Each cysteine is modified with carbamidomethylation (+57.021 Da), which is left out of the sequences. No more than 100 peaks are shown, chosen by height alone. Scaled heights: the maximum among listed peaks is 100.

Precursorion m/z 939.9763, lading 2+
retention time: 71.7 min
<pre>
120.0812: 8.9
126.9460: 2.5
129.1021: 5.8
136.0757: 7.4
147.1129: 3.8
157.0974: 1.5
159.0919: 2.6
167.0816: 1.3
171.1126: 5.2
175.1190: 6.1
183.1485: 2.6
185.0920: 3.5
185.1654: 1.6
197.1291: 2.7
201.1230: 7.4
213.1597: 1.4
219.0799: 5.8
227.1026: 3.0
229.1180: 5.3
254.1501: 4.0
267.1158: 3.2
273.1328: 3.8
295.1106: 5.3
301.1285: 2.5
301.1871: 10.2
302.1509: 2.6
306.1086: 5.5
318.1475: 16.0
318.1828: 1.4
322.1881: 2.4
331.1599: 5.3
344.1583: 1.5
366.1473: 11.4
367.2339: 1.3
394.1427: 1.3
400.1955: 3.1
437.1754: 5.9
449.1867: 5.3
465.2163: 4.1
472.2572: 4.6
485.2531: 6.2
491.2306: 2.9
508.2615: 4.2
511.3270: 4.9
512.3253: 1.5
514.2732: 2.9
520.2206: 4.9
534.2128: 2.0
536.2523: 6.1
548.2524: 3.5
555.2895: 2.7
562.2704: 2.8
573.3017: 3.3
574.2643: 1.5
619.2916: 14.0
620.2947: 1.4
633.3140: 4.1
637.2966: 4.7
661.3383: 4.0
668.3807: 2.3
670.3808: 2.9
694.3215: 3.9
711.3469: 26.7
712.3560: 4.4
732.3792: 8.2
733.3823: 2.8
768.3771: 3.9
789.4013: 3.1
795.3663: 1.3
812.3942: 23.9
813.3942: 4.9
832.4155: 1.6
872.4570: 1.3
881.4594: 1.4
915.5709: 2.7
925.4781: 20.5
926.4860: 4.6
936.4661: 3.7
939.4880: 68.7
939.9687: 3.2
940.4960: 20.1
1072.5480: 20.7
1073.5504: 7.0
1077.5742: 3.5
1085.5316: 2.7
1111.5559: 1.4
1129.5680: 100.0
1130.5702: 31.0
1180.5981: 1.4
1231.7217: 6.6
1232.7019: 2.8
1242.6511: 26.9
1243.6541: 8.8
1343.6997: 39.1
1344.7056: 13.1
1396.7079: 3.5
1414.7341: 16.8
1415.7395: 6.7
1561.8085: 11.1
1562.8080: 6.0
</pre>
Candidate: VAM(+15.99)FATIGFITPEYFR (0.99)
Modifications: oxidation on M3 | Mass error: -0.3 ppm | Share of listed intensity explained: 67% | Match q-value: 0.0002 | Observed mass: 1877.938 Da | Residues whose order the peaks leave open: V1-A2, P12-E13
Annotation: y1 175.1190, y2 322.1881, y3 485.2531, y5 711.3469, y6 812.3942, y7 925.4781, y8 1072.5480, y9 1129.5680, y10 1242.6511, y11 1343.6997, y12 1414.7341, y13 1561.8085, b2 171.1126, b3 318.1475, b4 465.2163, b5 536.2523, b6 637.2966, y5-17 694.3215, y6-17 795.3663, y9-18 1111.5559, b3-64 254.1501, b5-64 472.2572, b6-64 573.3017, b6-18 619.2916, b7-18 732.3792, b8-18 789.4013, b9-18 936.4661, a5 508.2615, int(AM(+15.99)) 219.0799, int(PE) 227.1026, int(M(+15.99)F-28) 267.1158, int(M(+15.99)F) 295.1106, int(IGF) 318.1828, int(AM(+15.99)F) 366.1473, Imm-F 120.0812, Imm-Y 136.0757, b6-18+i 620.2947, y5+i 712.3560, b7-18+i 733.3823, y6+i 813.3942, y7+i 926.4860, y8+i 1073.5504, y9+i 1130.5702, y10+i 1243.6541, y11+i 1344.7056, y12+i 1415.7395, y13+i 1562.8080

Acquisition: Digestion was done with trypsin. Method used for fragmentation: HCD.